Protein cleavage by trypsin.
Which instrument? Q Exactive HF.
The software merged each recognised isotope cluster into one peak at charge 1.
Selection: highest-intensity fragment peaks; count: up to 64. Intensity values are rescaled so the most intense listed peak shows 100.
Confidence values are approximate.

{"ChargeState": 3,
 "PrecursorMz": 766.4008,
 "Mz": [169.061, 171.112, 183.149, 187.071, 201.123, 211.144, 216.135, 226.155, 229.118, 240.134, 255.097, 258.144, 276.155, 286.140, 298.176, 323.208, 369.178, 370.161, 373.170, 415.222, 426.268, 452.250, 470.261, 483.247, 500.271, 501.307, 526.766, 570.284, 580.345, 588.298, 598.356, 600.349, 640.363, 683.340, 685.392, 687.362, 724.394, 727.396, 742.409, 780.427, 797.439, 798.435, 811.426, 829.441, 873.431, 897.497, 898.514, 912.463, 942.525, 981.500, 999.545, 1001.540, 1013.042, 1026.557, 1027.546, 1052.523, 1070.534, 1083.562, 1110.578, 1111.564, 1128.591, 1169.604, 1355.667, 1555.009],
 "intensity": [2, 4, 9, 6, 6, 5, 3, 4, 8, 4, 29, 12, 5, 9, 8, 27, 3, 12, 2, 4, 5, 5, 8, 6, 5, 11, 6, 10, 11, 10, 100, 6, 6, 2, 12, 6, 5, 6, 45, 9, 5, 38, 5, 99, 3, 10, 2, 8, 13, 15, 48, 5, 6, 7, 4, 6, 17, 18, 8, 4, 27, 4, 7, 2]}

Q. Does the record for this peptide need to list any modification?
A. Yes, this peptide carries acetylation on the N-terminus.

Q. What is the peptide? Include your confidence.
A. [Acetyl]-TEPLSKVDSAVEGLSGSPPKEK (confidence 0.99)

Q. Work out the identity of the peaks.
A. {"int EG-H2O": 169.061, "int AV": 171.112, "int PL-CO": 183.149, "int EG": 187.071, "int LS": 201.123, "int PL": 211.144, "int SK": 216.135, "int PK": 226.155, "int VE": 229.118, "b2-H2O": 255.097, "y2-H2O": 258.144, "y2": 276.155, "int VEG": 286.140, "int PLS": 298.176, "int PPK": 323.208, "b3": 370.161, "int VDSA": 373.170, "y8++": 415.222, "int PLSK": 426.268, "int PPKE": 452.250, "b4": 483.247, "y10++": 500.271, "y4": 501.307, "b10-H2O++": 526.766, "b5": 570.284, "y5-H2O": 580.345, "y5": 598.356, "int PLSKVD": 640.363, "y6": 685.392, "y7-H2O": 724.394, "y7": 742.409, "b7": 797.439, "y8-H2O": 811.426, "y8": 829.441, "b8": 912.463, "y9": 942.525, "b9-H2O": 981.500, "y10": 999.545, "y20++": 1013.042, "b10-H2O": 1052.523, "b10": 1070.534, "y11-H2O": 1110.578, "y11-NH3": 1111.564, "y11": 1128.591, "b11": 1169.604, "b13": 1355.667}

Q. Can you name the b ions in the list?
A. b3, b4, b5, b7, b8, b10, b11 and b13.

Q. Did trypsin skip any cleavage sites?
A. The chain stayed uncut after K6 and K20, which makes 2.

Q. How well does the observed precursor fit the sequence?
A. Calc. m/z 766.4006, error +0.3 ppm.

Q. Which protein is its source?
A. DUF6699 domain-containing protein (BJF96_g31, A0A2J8EHD7), residues 2 to 23.